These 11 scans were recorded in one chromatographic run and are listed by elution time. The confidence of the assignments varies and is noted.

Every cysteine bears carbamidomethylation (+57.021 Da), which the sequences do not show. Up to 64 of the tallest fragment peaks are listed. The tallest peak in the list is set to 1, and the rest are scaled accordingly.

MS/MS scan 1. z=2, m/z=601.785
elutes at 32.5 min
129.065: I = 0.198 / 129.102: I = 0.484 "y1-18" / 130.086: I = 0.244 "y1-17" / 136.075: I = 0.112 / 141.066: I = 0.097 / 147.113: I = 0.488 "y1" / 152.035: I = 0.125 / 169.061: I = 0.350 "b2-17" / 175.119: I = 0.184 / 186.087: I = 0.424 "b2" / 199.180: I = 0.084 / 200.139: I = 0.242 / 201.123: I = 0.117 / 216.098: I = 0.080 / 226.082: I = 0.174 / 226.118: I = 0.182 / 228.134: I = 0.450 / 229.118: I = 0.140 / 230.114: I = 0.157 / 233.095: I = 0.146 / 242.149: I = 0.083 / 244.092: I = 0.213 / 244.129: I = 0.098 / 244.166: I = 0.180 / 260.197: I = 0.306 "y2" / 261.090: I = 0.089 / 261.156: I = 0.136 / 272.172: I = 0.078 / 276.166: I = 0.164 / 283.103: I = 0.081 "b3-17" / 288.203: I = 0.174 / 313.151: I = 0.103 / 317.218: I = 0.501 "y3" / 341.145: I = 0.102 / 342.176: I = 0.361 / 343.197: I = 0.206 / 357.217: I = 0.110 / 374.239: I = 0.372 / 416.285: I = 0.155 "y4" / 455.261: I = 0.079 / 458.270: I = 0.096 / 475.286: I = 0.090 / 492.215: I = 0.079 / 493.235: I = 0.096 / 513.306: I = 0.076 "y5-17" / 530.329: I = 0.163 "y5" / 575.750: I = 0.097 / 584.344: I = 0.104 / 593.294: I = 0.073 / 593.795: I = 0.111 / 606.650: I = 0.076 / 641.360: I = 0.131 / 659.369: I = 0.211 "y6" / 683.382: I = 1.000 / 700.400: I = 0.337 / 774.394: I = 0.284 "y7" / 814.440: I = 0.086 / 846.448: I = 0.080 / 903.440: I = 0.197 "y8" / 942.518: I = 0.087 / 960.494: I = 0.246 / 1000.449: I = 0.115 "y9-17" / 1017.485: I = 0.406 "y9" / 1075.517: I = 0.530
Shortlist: {"GQNEDQ[Deamidated]NVGIK": 0.98}
PTMs: deamidation on Q6
Backbone bonds with an ion: 9 of 10

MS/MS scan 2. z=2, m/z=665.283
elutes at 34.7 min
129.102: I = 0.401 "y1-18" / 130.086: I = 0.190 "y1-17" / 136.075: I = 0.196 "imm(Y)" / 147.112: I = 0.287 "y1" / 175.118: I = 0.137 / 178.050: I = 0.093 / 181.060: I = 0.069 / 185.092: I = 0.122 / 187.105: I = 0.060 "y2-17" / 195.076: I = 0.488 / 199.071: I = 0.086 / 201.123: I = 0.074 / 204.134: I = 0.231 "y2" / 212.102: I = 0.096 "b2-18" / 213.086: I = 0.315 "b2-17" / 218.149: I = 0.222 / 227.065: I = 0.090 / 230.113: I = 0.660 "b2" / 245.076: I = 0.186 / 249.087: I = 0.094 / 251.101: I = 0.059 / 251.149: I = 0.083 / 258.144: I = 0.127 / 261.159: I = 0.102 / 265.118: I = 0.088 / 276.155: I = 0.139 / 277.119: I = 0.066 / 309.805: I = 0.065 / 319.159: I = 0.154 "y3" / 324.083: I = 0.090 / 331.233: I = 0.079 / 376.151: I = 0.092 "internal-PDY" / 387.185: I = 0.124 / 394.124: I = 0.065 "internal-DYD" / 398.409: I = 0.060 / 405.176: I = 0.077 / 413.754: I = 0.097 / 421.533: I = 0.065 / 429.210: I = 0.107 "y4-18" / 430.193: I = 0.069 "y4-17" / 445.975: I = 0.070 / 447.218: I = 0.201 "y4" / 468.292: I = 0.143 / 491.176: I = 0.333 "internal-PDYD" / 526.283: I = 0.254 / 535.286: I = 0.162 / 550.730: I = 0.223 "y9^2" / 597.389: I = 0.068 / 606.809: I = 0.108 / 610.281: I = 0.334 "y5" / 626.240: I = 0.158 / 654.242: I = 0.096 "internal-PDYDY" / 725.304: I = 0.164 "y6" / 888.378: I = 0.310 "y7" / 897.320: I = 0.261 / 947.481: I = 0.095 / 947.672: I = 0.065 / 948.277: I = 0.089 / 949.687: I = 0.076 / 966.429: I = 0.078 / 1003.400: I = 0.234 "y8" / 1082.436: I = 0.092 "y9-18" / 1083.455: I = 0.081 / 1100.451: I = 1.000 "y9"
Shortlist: {"TQPDYDYQN[Deamidated]GK": 0.99}
PTMs: deamidation on N9
Backbone bonds with an ion: 9 of 10

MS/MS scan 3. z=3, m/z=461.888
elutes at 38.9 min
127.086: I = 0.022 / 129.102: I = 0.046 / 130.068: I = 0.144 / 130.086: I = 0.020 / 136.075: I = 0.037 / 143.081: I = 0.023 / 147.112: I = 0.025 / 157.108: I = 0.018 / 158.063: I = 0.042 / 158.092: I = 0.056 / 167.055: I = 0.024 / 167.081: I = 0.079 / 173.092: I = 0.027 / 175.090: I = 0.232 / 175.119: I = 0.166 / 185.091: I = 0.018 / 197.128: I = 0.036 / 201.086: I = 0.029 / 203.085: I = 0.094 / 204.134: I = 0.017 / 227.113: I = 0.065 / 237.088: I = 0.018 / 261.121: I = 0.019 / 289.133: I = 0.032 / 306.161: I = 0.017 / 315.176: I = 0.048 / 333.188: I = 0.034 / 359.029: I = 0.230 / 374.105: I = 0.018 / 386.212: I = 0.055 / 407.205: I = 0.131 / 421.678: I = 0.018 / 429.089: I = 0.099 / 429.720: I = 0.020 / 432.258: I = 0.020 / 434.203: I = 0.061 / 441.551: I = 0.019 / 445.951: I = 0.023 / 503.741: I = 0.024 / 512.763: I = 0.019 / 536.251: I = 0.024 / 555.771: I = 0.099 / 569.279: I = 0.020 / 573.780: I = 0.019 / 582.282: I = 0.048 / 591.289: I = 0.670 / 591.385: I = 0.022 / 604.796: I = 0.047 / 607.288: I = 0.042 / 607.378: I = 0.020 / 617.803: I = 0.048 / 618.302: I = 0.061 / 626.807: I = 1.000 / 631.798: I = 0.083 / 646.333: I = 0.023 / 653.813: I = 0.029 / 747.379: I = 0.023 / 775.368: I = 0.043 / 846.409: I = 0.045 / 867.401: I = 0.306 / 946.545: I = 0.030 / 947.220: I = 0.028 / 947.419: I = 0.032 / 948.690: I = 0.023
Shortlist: not identified

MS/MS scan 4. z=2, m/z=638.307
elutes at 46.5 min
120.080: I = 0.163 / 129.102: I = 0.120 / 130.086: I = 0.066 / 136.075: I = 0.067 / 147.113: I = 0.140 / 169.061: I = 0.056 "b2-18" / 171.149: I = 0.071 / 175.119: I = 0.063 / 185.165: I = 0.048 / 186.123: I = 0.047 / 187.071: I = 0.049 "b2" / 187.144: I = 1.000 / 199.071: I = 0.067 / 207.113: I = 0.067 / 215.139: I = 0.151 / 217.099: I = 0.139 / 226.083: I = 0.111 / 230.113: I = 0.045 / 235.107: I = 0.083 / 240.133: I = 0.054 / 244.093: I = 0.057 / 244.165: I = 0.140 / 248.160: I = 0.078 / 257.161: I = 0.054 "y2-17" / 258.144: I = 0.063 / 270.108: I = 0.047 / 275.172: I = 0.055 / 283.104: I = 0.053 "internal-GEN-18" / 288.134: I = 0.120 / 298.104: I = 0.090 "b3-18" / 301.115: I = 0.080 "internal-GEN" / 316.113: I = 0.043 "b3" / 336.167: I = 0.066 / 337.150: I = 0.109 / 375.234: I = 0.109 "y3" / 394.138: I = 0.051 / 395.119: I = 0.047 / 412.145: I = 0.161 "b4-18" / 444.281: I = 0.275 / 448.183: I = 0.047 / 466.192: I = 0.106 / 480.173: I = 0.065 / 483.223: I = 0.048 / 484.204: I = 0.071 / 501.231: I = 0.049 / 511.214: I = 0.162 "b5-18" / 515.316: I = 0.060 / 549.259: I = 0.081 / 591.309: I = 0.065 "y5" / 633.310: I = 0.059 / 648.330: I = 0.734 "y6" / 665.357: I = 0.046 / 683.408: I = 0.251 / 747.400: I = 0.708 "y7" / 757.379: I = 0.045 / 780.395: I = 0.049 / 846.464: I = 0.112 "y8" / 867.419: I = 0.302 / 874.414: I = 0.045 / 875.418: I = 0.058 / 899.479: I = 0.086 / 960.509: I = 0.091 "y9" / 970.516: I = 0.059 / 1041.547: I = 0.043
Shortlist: {"EGENVVGSETRV": 0.90}
PTMs: none
Backbone bonds with an ion: 7 of 11

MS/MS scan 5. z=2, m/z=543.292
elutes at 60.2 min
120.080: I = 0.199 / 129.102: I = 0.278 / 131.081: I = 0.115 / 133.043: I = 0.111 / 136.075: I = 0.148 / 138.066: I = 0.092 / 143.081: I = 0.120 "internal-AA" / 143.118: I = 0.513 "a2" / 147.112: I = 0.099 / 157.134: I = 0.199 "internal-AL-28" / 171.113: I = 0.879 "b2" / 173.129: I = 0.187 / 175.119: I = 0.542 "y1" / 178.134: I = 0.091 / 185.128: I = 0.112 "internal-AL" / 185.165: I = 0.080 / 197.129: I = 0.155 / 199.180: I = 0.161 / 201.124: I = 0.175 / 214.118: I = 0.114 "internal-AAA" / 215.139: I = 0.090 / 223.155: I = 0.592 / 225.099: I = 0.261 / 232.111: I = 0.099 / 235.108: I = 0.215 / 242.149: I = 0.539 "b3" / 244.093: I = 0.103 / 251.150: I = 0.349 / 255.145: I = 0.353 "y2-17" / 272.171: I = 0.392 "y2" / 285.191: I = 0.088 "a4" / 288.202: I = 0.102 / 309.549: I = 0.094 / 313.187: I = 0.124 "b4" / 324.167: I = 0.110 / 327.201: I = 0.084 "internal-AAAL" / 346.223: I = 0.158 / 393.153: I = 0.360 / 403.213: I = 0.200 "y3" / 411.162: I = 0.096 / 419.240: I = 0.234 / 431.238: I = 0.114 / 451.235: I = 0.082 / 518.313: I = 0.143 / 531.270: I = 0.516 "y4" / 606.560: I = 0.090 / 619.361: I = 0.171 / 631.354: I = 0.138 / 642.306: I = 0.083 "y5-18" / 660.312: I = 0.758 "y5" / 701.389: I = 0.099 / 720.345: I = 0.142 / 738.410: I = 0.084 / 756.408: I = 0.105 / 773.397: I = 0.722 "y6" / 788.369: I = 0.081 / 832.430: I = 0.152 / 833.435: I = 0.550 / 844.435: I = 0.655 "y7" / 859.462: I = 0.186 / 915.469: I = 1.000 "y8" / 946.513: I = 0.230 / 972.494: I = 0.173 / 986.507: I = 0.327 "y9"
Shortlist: {"VAAALEQMPR": 0.99}
PTMs: none
Backbone bonds with an ion: 9 of 9

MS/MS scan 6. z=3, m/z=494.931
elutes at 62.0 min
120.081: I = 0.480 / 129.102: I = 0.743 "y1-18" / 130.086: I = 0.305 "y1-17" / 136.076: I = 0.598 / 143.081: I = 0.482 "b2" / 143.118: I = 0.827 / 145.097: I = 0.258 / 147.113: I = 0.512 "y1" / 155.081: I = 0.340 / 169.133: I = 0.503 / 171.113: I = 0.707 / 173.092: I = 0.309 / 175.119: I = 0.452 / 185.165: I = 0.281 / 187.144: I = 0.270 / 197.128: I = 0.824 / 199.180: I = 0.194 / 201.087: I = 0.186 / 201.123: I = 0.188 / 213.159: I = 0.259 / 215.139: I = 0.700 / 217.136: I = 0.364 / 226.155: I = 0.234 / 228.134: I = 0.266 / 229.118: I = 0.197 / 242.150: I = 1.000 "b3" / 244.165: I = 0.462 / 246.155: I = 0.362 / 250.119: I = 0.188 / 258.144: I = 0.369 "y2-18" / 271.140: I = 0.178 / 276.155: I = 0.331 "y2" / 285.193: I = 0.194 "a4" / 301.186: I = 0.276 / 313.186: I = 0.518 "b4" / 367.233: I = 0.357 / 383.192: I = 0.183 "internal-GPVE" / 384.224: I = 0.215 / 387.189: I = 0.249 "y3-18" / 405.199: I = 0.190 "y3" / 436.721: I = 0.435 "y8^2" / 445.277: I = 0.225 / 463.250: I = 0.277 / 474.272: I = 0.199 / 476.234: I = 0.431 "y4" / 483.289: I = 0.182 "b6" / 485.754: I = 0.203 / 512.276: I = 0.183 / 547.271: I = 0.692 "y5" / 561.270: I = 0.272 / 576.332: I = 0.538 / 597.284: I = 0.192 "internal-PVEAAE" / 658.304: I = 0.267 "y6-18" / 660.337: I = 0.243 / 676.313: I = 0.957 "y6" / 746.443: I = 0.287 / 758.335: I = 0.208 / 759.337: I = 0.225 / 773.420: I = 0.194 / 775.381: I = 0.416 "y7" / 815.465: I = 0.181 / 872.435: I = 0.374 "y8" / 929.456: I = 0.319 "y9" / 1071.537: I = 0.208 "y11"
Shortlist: {"AAVAVAAGPVEAAEEK": 0.99}
PTMs: none
Backbone bonds with an ion: 14 of 15

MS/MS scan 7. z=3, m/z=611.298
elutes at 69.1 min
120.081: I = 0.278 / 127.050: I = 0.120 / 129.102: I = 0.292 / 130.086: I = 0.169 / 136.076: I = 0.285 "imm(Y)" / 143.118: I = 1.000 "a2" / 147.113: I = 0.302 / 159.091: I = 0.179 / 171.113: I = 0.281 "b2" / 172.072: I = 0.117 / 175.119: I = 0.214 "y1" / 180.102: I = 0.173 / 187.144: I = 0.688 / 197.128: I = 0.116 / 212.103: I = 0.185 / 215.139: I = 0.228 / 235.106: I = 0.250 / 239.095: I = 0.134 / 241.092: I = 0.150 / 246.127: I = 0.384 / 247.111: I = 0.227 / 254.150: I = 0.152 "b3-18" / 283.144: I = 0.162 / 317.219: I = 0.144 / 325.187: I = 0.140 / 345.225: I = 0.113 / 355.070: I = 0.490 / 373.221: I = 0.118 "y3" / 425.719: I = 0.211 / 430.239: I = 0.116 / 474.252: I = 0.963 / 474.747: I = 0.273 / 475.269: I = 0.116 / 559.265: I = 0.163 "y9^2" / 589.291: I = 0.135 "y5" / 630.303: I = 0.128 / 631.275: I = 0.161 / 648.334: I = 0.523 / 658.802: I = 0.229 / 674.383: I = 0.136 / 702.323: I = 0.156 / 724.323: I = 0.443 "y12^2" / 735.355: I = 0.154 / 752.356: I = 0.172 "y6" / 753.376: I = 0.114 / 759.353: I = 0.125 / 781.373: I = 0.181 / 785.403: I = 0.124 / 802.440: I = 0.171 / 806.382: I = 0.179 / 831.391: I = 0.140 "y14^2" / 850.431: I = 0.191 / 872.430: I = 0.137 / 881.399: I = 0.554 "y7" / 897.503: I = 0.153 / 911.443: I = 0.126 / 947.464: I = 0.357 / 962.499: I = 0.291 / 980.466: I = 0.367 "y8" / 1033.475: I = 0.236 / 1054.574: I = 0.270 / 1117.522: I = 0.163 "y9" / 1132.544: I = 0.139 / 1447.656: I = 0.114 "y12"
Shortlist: {"GITINT[Formyl]SHVEYDTPTR": 0.45, "GITINTS[Formyl]HVEYDTPTR": 0.40}

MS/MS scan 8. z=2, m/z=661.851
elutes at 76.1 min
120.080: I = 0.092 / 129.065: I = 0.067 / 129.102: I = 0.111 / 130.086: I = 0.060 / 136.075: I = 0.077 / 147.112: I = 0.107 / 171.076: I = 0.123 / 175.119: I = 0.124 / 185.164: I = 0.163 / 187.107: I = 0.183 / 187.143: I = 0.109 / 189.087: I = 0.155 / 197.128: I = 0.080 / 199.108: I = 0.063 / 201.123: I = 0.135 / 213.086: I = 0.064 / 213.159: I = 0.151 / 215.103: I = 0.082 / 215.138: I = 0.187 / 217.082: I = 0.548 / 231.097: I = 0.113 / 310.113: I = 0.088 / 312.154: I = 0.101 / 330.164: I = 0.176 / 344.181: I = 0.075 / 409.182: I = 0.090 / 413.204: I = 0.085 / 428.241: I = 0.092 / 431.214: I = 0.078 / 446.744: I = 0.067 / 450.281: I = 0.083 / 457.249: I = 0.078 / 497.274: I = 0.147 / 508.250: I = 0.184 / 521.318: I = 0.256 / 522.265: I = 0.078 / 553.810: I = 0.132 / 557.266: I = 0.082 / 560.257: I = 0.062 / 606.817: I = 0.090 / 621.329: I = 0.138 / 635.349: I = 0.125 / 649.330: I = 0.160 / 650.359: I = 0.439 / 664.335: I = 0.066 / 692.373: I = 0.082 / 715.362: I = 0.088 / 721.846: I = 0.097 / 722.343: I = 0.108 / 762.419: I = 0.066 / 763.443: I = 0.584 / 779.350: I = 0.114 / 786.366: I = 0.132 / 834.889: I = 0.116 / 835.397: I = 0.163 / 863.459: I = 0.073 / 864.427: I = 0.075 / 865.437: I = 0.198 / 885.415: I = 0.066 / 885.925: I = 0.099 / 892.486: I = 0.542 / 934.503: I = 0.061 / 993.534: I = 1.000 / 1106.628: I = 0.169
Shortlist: unidentified

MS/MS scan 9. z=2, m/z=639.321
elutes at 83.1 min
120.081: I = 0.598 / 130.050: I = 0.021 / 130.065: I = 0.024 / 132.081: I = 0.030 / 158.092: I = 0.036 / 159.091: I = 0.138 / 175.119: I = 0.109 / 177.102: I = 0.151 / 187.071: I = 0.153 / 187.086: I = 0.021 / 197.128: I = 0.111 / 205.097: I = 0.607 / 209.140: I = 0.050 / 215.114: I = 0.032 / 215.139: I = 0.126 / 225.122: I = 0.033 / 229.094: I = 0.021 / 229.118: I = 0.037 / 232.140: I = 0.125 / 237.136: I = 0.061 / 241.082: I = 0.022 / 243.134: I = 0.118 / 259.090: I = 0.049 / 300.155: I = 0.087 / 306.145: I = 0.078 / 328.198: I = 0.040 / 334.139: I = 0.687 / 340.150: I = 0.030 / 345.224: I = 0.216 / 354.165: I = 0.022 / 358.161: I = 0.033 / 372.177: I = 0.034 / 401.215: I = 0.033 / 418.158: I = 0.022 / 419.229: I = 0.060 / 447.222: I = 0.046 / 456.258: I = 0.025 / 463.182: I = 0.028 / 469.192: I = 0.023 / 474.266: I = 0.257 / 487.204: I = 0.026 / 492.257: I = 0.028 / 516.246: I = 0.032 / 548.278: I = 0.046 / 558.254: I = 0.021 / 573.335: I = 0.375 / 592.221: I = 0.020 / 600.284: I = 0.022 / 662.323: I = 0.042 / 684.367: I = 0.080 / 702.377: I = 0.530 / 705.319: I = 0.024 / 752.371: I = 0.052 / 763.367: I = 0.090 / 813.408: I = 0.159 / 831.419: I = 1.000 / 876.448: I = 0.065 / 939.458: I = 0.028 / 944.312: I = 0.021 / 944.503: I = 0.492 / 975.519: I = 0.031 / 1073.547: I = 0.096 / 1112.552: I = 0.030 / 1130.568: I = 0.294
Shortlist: unassigned

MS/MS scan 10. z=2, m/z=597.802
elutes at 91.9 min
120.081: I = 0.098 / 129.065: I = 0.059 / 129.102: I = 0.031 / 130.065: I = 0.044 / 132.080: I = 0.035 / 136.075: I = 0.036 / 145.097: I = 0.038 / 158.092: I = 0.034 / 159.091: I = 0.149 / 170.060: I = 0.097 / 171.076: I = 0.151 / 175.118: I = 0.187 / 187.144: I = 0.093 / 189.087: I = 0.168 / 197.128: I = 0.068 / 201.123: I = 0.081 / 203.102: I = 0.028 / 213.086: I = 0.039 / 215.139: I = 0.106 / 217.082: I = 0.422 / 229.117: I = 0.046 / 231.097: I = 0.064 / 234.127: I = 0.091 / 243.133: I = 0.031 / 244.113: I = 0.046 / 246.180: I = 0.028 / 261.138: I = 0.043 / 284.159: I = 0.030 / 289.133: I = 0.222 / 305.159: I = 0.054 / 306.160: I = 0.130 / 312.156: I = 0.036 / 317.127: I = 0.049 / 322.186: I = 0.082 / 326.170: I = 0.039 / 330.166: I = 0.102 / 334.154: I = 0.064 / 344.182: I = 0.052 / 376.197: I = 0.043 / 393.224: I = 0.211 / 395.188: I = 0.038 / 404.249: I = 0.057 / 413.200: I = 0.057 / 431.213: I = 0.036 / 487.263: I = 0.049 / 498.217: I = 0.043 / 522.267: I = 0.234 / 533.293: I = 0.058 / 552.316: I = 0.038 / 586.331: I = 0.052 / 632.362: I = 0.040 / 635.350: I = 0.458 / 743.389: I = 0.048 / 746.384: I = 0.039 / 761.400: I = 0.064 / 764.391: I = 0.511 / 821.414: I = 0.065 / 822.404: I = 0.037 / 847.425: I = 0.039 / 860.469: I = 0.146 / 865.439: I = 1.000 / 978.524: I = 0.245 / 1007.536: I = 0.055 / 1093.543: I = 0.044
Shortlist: none found

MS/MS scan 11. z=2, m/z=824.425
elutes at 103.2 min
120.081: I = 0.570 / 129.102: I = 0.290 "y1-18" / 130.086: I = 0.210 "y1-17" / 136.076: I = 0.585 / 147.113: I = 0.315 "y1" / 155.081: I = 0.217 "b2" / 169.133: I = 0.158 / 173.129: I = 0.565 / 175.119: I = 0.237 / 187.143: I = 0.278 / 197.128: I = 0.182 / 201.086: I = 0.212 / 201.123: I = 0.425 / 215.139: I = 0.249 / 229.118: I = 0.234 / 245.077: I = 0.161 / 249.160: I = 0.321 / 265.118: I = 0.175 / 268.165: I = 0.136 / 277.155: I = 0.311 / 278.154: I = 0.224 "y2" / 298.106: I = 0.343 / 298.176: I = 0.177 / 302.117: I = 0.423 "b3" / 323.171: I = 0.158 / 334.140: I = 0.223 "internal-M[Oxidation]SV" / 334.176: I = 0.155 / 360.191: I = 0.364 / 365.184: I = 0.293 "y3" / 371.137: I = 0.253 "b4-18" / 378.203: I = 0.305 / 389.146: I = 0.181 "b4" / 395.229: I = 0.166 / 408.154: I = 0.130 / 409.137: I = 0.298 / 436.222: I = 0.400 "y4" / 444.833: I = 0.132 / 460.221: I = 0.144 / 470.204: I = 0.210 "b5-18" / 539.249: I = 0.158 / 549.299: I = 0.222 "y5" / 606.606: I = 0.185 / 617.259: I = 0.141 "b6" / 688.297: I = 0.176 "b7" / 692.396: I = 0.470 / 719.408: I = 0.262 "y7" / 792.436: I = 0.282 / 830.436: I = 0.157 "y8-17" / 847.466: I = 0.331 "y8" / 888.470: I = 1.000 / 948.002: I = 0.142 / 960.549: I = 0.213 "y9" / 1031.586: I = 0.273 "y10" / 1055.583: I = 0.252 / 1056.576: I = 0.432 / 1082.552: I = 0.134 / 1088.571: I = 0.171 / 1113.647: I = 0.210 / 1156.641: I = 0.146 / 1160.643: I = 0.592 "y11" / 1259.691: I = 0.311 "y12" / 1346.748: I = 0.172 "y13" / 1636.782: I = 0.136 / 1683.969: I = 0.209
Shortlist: {"PGM[Oxidation]SVEAIQGIIASMK": 0.98}
PTMs: oxidation on M3
Backbone bonds with an ion: 13 of 15

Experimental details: Protease used: trypsin. The spectra come from Q Exactive, and fragmentation was by HCD.